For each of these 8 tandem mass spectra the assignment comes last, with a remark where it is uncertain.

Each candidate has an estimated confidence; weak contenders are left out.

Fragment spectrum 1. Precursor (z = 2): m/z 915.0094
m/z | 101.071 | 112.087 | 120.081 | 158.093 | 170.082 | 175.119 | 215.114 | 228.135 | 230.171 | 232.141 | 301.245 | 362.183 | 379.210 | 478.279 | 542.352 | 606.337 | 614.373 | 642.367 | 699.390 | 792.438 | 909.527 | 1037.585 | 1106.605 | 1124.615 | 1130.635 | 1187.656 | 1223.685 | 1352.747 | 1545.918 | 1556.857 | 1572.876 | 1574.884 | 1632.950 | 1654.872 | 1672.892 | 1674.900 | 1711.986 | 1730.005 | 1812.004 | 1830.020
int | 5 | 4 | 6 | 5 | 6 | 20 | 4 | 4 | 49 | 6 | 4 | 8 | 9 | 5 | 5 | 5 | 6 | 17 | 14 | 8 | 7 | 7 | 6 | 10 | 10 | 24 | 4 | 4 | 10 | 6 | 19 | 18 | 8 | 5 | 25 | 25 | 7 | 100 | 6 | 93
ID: [+229.1629]-PSK[+100.0160]GPLQSVQVFGR (confidence 90%)
Error: -0.2 ppm
Protein: Small ribosomal subunit protein uS9 (RPS16, P62249)
Measured neutral mass: 1828.004 Da
Fragment assignments:
| m/z | ion |
|---|---|
| 230.171 | cleaved tag |
| 1187.656 | y11 |
| 175.119 | y1 |
| 642.367 | b3 |
| 699.390 | b4 |
| 1130.635 | y10 |
| 1124.615 | b8 |
| 379.210 | y3 |
| 362.183 | y3-NH3 |
| 792.438 | y7 |
| 1037.585 | b7 |
| 909.527 | b6 |
| 1106.605 | b8-H2O |
| 614.373 | a3 |
| 120.081 | imm. F |
| 232.141 | y2 |
| 158.093 | y1-NH3 |
| 101.071 | imm. Q |
| 606.337 | y5 |
| 478.279 | y4 |
| 1223.685 | b9 |
| 215.114 | y2-NH3 |
| 112.087 | imm. R-NH3 |

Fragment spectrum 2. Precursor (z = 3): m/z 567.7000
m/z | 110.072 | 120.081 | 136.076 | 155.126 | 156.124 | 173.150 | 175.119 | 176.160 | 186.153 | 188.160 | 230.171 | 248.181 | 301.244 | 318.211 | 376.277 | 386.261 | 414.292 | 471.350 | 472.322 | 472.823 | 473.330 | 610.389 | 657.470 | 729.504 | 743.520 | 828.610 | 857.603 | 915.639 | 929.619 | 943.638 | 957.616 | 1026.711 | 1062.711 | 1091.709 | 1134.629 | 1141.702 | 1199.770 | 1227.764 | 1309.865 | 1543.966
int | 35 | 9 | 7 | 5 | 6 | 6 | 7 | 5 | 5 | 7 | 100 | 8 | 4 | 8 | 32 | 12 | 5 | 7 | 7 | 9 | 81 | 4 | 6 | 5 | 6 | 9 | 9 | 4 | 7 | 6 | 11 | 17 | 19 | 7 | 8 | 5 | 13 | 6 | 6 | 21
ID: [+229.1629]-VK[+229.1629]GLSFHPK[+229.1629] isolated at M+1 (confidence 99%)
Protein: Coatomer subunit alpha (COPA, P53621)
Measured neutral mass: 1700.078 Da (M+1 peak)
Fragment assignments:
| m/z | ion |
|---|---|
| 230.171 | cleaved tag |
| 473.330 | y2 |
| 110.072 | imm. H |
| 376.277 | y1 |
| 1199.770 | a7 |
| 120.081 | imm. F |
| 472.823 | b5²⁺+i |
| 472.322 | b5²⁺ |
| 1227.764 | b7 |
| 743.520 | b3 |
| 943.638 | b5 |
| 301.244 | a1 |
| 610.389 | y3 |
| 915.639 | a5 |

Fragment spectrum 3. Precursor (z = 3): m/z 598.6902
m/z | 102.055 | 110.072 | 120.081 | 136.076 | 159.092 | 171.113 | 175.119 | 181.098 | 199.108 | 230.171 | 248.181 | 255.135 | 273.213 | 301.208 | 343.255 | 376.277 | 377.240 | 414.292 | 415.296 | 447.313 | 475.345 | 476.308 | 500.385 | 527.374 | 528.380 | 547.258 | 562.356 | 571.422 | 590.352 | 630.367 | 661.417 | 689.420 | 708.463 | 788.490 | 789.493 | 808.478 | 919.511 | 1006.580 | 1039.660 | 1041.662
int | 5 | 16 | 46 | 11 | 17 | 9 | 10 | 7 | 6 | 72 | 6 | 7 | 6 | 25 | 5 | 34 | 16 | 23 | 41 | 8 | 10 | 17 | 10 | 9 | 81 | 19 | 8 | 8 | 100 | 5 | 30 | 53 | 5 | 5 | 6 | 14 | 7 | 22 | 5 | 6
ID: [+229.1629]-FVNVVPTFGK[+100.0160]K[+229.1629] (confidence 85%)
Error: -0.3 ppm
Protein: Ubiquitin-like FUBI-ribosomal protein eS30 fusion protein (FAU, P62861)
Measured neutral mass: 1793.049 Da
Fragment assignments:
| m/z | ion |
|---|---|
| 590.352 | b3 |
| 230.171 | cleaved tag |
| 689.420 | b4 |
| 120.081 | imm. F |
| 376.277 | y1 |
| 1006.580 | y6 |
| 476.308 | b2 |
| 377.240 | b1 |
| 808.478 | y4 |
| 171.113 | internal PT-CO |
| 562.356 | a3 |
| 181.098 | internal PT-H2O |
| 199.108 | internal PT |
| 788.490 | b5 |

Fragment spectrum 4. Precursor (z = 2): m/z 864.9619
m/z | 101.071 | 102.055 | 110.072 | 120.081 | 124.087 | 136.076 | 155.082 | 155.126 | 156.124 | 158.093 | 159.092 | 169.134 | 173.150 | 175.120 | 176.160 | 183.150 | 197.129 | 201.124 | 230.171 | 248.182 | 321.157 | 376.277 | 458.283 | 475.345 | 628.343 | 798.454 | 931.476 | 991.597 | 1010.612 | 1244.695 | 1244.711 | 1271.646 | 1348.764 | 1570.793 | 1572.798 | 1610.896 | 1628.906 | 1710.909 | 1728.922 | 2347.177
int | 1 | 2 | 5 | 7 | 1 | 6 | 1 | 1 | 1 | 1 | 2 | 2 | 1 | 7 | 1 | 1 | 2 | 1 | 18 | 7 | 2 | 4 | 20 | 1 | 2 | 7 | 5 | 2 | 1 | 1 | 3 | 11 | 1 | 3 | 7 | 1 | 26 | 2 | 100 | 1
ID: [+229.1629]-K[+100.0160]PGGFDISLFYR (confidence 40%)
Measured neutral mass: 1727.909 Da
Fragment assignments:
| m/z | ion |
|---|---|
| 1728.922 | precursor |
| 458.283 | b1 |
| 230.171 | cleaved tag |
| 1271.646 | y11 |
| 175.120 | y1 |
| 120.081 | imm. F |
| 798.454 | y6 |
| 136.076 | imm. Y |
| 931.476 | b6 |
| 321.157 | y2-NH3 |
| 158.093 | y1-NH3 |

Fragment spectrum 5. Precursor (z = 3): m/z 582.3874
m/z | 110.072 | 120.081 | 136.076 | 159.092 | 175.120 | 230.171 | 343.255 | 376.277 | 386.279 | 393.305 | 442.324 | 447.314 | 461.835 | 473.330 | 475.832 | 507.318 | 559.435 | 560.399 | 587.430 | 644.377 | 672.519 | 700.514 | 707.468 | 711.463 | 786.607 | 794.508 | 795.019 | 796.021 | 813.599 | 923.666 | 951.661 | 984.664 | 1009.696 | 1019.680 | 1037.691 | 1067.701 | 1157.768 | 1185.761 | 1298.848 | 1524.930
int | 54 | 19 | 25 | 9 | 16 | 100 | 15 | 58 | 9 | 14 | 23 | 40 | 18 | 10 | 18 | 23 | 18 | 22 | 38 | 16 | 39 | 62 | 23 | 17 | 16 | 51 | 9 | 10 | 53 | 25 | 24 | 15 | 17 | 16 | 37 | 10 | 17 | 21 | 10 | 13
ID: [+229.1629]-K[+229.1629]LLHSFLAK[+229.1629] isolated at M+1 (confidence 99%)
Protein: Acyl-coenzyme A thioesterase 9, mitochondrial (ACOT9, Q9Y305)
Measured neutral mass: 1744.140 Da (M+1 peak)
Fragment assignments:
| m/z | ion |
|---|---|
| 230.171 | cleaved tag |
| 700.514 | b2 |
| 376.277 | y1 |
| 110.072 | imm. H |
| 813.599 | b3 |
| 794.508 | y5 |
| 447.314 | y2 |
| 672.519 | a2 |
| 587.430 | b1 |
| 1037.691 | b5 |
| 707.468 | y4 |
| 560.399 | y3 |
| 120.081 | imm. F |
| 559.435 | a1 |
| 475.832 | b4²⁺ |
| 1009.696 | a5 |
| 1019.680 | b5-H2O |

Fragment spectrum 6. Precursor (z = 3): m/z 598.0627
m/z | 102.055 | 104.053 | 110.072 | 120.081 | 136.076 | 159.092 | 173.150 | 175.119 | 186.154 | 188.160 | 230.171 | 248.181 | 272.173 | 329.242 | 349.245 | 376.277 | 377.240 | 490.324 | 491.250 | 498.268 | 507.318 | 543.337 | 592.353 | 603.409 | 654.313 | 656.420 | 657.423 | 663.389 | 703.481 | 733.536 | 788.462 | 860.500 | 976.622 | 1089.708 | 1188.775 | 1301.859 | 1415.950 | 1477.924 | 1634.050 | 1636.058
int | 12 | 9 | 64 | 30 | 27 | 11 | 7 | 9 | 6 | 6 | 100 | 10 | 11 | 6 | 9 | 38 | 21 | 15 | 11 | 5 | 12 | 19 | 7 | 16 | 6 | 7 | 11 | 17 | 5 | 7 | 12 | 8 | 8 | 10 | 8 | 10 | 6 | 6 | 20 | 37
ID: [+229.1629]-FILVLNEK[+229.1629]K[+229.1629] isolated at M+1 (confidence 99%)
Protein: DNA repair protein XRCC4 (XRCC4, Q13426)
Measured neutral mass: 1791.166 Da (M+1 peak)
Fragment assignments:
| m/z | ion |
|---|---|
| 230.171 | cleaved tag |
| 376.277 | y1 |
| 120.081 | imm. F |
| 377.240 | b1 |
| 603.409 | b3 |
| 490.324 | b2 |
| 102.055 | imm. E |
| 1301.859 | y7 |
| 1089.708 | y5 |
| 349.245 | a1 |
| 976.622 | y4 |
| 1188.775 | y6 |
| 733.536 | y2 |

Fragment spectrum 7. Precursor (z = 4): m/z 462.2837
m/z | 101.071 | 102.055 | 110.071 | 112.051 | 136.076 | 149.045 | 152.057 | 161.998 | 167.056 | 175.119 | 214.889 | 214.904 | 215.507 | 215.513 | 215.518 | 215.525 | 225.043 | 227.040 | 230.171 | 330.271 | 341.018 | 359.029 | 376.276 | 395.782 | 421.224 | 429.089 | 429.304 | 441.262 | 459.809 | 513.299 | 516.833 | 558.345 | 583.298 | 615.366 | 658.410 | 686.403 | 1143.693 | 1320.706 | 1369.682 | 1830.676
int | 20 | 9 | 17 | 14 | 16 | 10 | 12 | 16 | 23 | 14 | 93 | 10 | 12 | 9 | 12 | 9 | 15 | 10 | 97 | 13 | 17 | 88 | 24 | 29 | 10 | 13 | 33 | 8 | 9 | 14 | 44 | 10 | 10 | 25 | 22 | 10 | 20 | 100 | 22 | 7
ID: K[+229.1629]AEGAQNQGK[+229.1629]K[+229.1629] (confidence 95%)
Error: +0.9 ppm
Protein: Ribosome-binding protein 1 (RRBP1, Q9P2E9)
Measured neutral mass: 1845.106 Da
Fragment assignments:
| m/z | ion |
|---|---|
| 230.171 | cleaved tag |
| 516.833 | y5²⁺ |
| 429.304 | b2 |
| 395.782 | y3²⁺ |
| 615.366 | b4 |
| 376.276 | y1 |
| 658.410 | a5 |
| 101.071 | imm. Q |
| 1143.693 | y6-NH3 |
| 330.271 | a1 |
| 558.345 | b3 |
| 686.403 | b5 |
| 102.055 | imm. E |
| 459.809 | y4²⁺ |

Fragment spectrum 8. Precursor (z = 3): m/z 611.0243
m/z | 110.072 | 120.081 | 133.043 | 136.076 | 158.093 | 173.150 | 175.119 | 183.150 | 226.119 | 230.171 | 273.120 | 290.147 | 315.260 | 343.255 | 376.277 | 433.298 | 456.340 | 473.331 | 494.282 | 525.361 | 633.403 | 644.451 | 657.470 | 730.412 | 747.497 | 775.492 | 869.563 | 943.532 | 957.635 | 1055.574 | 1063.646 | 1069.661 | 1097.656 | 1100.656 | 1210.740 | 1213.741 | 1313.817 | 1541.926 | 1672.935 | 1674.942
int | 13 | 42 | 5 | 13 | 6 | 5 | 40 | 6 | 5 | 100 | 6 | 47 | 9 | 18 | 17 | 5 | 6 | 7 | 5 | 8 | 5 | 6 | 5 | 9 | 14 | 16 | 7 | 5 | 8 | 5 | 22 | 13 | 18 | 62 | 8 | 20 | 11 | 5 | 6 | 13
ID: [+229.1629]-GK[+229.1629]MPIDLVIDDR isolated at M+1 (confidence 99%)
Protein: Homeobox protein Meis1 (MEIS1, O00470)
Measured neutral mass: 1830.051 Da (M+1 peak)
Fragment assignments:
| m/z | ion |
|---|---|
| 230.171 | cleaved tag |
| 1100.656 | b6 |
| 290.147 | y2 |
| 175.119 | y1 |
| 1213.741 | b7 |
| 775.492 | b3 |
| 747.497 | a3 |
| 730.412 | y6 |
| 158.093 | y1-NH3 |
| 644.451 | b2 |
| 273.120 | y2-NH3 |
| 1055.574 | y9 |

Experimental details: Sample: Homo sapiens. The protease used was trypsin. Source instrument: Q Exactive HF-X. The peak lists were processed by MaxQuant, which moves fragments of known charge to their 1+ m/z.